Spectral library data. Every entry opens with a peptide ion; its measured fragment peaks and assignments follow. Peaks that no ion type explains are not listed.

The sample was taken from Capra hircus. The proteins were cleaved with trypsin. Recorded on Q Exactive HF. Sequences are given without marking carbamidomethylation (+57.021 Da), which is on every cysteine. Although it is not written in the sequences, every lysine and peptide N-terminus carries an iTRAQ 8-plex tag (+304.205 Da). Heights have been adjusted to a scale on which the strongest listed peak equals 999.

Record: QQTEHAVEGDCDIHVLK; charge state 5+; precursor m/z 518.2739
101.071 269 [imm Q]
102.055 104 [imm E]
110.071 999 [imm H]
133.043 74 [imm C(cam)]
305.210 208 [y5³⁺]
350.220 47 [internal IHV]
366.179 47 [internal DIH]
368.155 32 [internal TEH]
400.769 85 [y4²⁺]
451.316 444 [y1]
456.231 71 [b5-NH3²⁺]
464.742 123 [b5²⁺]
491.747 70 [b6-NH3²⁺]
500.258 76 [b6²⁺]
526.206 39 [internal CDIH]
564.402 404 [y2]
663.471 211 [y3]
774.400 47 [b4-NH3]
791.421 77 [b4]
800.533 83 [y4]
Reliability: 0.99

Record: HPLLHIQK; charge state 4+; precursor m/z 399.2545
101.072 26 [imm Q]
110.071 999 [imm H]
183.149 107 [internal PL-CO]
211.145 80 [internal PL]
221.638 43 [b1²⁺]
223.156 106 [internal LH-CO]
251.151 99 [internal LH]
270.164 46 [b2²⁺]
326.707 43 [b3²⁺]
364.235 57 [internal LLH]
383.247 27 [b4²⁺]
414.272 40 [a1]
415.263 84 [y4²⁺]
442.269 109 [b1]
451.313 103 [y1]
471.802 21 [y5²⁺]
561.367 23 [y2-H2O]
562.346 118 [y2-NH3]
579.374 74 [y2]
652.401 28 [b3]
692.459 25 [y3]
765.491 50 [b4]
Reliability: 0.99